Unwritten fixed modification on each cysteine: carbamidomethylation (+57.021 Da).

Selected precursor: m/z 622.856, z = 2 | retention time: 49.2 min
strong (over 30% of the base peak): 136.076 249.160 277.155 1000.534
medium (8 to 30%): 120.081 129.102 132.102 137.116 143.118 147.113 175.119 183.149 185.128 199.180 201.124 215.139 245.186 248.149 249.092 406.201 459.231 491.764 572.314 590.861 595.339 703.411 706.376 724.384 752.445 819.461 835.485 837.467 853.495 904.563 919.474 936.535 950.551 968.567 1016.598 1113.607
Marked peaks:
132.102,y1
245.186,y2
703.411,y6
968.567,y8
277.155,b2
406.201,b3
752.445,b6
853.495,b7
1000.534,b8
1113.607,b9
904.563,y8-64
950.551,y8-18
835.485,b7-18
936.535,b8-64
491.764,b8-18^2+
249.160,a2
590.861,precursor-64^2+
215.139,internal IT
249.092,internal TM(+15.99)
459.231,internal PITM(+15.99)
572.314,internal PITM(+15.99)L
136.076,Y immonium
Best hit: YLEK(+8.01)PITM(+15.99)LL
Estimated confidence: 99%
Chemical formula: C52[13C]6H97N9[15N]2O16S
Theoretical neutral mass: 1243.6977 Da
Explained intensity: 71%
Backbone bonds with an ion: 7 of 9
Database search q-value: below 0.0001
Protein: Dihydrolipoyllysine-residue acetyltransferase component of pyruvate dehydrogenase complex, mitochondrial (DLAT, P10515)
Location: 638-647
Species: Homo sapiens
Order not fixed by the main ion series: Y1-L2, P5-I6

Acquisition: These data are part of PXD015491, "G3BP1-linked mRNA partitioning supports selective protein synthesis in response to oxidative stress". The specimen is from Homo sapiens. Experimental condition: strain: PC-3; material: cells; extract: streptavidin pull-down of APEX-biotinylated proteins; silac mix: light empty-vector APEX control and heavy APEX-G3BP1. enzyme=trypsin. Instrument and fragmentation method: Orbitrap Fusion Lumos, HCD.